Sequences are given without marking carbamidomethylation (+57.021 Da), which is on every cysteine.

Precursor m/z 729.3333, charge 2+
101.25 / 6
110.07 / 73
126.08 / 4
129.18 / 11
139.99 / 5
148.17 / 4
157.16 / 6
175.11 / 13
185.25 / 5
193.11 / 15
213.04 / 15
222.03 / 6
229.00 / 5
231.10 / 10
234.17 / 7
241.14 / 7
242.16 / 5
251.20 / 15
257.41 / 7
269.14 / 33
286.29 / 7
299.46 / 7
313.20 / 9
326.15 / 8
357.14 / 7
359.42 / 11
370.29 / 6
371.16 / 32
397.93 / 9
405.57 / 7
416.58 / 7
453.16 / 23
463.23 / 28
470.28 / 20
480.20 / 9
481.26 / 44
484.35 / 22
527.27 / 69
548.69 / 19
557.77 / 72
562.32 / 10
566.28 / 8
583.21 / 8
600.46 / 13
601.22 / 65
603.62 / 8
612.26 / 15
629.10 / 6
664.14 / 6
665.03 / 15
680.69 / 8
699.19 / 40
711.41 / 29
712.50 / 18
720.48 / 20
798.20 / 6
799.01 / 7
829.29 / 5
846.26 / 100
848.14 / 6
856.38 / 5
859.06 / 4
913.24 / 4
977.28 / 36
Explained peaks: 175.11: y1 +R; 527.27: y4 +HTN; 699.19: y6 +GD; 846.26: y7 +F; 977.28: y8 +M; 557.77: y9 2+ +H; 665.03: y11 2+ +TI; 231.10: b2 +ET; 481.26: b4 +IH; 612.26: b5 +M; 157.16: y1-H2O; 829.29: y7-NH3; 480.20: y8-H2O 2+; 548.69: y9-H2O 2+; 213.04: b2-H2O; 326.15: b3-H2O; 463.23: b4-H2O; 453.16: a4; 720.48: p-H2O 2+; 110.07: immonium H
Interpretation: ETIHMFGDHTNR, probability 99%
Calculated monoisotopic mass: 1456.6517 Da | Precursor mass error: +0.2 ppm | Share of listed intensity explained: 56% | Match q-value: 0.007 | Neutral mass: 1456.652 Da | Order not shown by the fragments: G7-D8, H9-N11

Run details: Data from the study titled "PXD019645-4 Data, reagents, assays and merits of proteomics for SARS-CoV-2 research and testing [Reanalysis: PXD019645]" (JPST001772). For digestion, trypsin was used. Measurements were performed with Orbitrap Fusion Lumos as the instrument. Low-resolution MS/MS; allow 0.5 m/z on fragment masses.